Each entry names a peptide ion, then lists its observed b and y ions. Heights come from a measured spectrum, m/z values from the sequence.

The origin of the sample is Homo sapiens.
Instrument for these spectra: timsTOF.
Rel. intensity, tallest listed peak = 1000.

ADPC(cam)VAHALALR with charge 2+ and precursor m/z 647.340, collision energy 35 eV
288.203,81 (y2)
359.240,373 (y3)
444.155,381 (b4)
543.223,243 (b5)
543.361,522 (y5)
614.260,368 (b6)
680.420,1000 (y6)
751.319,182 (b7)
751.457,907 (y7)
822.356,320 (b8)
850.526,373 (y8)
1010.556,235 (y9)
1107.609,166 (y10)

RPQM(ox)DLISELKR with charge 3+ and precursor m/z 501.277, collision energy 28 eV
254.161,355 (b2)
265.131,242 (b4(2+))
273.174,396 (y4(2+))
303.214,209 (y2)
316.690,396 (y5(2+))
322.645,260 (b5(2+))
373.232,310 (y6(2+))
379.187,365 (b6(2+))
382.220,282 (b3)
416.298,217 (y3)
429.774,327 (y7(2+))
435.729,222 (b7(2+))
479.245,131 (b8(2+))
529.255,358 (b4)
545.341,204 (y4)
632.373,1000 (y5)
644.282,650 (b5)
745.457,232 (y6)
757.366,756 (b6)
870.450,161 (b7)
957.482,86 (b8)
1086.525,121 (b9)

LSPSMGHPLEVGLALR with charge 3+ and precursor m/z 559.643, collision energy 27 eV
359.240,210 (y3)
472.324,239 (y4)
484.300,432 (y9(2+))
529.346,346 (y5)
552.830,276 (y10(2+))
628.414,144 (y6)
646.861,403 (y12(2+))
690.377,375 (y13(2+))
738.903,1000 (y14(2+))
757.457,502 (y7)
967.594,161 (y9)

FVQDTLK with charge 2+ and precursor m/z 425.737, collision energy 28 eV
247.144,917 (b2)
260.197,627 (y2)
361.245,490 (y3)
375.203,655 (b3)
476.271,290 (y4)
604.330,1000 (y5)
703.398,869 (y6)

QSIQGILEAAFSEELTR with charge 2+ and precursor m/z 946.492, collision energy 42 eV
457.241,750 (b4)
514.262,195 (b5)
647.336,938 (y5)
734.368,656 (y6)
740.430,289 (b7)
869.473,406 (b8)
881.436,1000 (y7)
952.473,258 (y8)
1023.511,273 (y9)
1152.553,273 (y10)
1158.615,305 (b11)
1265.637,258 (y11)
1435.743,328 (y13)

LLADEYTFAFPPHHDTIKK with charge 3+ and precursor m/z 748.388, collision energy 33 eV
227.175,159 (b2)
298.213,166 (b3)
413.239,144 (b4)
719.385,214 (y12(2+))
915.962,170 (y15(2+))
973.476,325 (y16(2+))
1008.994,1000 (y17(2+))
1065.536,342 (y18(2+))
1219.658,93 (y10)

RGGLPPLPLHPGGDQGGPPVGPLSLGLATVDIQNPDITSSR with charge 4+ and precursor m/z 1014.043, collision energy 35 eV
262.151,535 (y2)
349.183,635 (y3)
388.201,604 (y7(2+))
445.222,308 (y8(2+))
450.231,874 (y4)
509.252,786 (y9(2+))
563.315,277 (y5)
565.794,648 (y10(2+))
623.307,1000 (y11(2+))
672.841,629 (y12(2+))
678.342,390 (y6)
682.875,560 (b14(2+))
691.425,271 (b7)
723.365,591 (y13(2+))
746.905,710 (b15(2+))
758.884,472 (y14(2+))
775.394,560 (y7)
775.415,201 (b16(2+))
803.926,817 (b17(2+))
815.426,648 (y15(2+))
843.936,969 (y16(2+))
889.437,755 (y8)
900.479,749 (y17(2+))
900.979,579 (b19(2+))
950.513,271 (b20(2+))
979.024,710 (b21(2+))
1017.496,277 (y9)
1084.092,195 (b23(2+))
1127.608,629 (b24(2+))
1130.580,308 (y10)
1184.150,472 (b25(2+))
1212.661,327 (b26(2+))
1245.607,170 (y11)
1269.203,421 (b27(2+))
1304.722,428 (b28(2+))
1344.675,377 (y12)
1364.743,346 (b14)
1462.293,447 (b31(2+))
1518.835,340 (b32(2+))